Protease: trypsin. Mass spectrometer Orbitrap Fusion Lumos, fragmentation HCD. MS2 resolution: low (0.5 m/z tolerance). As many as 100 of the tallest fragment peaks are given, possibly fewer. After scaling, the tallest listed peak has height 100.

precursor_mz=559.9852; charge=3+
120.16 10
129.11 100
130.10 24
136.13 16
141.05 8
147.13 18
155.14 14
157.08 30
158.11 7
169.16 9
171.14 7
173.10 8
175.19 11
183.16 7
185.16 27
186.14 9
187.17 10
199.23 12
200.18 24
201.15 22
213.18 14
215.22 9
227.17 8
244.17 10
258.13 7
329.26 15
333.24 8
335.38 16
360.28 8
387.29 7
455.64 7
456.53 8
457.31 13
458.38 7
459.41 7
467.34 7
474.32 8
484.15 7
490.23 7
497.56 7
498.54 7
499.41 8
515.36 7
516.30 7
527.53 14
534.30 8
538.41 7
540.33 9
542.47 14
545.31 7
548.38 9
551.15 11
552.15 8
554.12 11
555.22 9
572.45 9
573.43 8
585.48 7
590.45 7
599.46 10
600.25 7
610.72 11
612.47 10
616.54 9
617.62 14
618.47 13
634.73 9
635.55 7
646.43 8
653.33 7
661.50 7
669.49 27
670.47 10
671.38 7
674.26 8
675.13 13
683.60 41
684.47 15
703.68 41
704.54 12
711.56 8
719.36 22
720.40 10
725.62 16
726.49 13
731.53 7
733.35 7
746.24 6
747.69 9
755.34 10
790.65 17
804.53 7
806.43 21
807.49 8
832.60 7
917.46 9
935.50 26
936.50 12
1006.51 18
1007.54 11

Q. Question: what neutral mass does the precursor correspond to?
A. Mass (neutral) 1676.934 Da, computed as (m/z − 1.00728) × 3.

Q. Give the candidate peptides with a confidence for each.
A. LAKPASYDTIKETIK
Certainty: 99%

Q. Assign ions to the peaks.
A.
129.11  y1-H2O
136.13  imm(Y)
147.13  y1
157.08  a2 or b3^2+
185.16  b2
490.23  y4
554.12  precursor-H2O^3+
599.46  y10^2+
634.73  y11^2+
683.60  y12^2+
747.69  y13^2+
832.60  y7

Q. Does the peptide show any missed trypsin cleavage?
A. The enzyme failed to cut after K11, giving a count of 1.

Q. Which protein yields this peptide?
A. Glyceraldehyde-3-phosphate dehydrogenase (A0A913WWP2), residues 248 to 262.

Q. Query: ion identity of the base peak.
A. The ion y1-H2O accounts for m/z 129.11: the last residue (K), charge 1+ after loss of water.

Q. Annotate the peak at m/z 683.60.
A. The peak at m/z 683.60 is y12^2+: the last 12 residues (PASYDTIKETIK), charge 2+.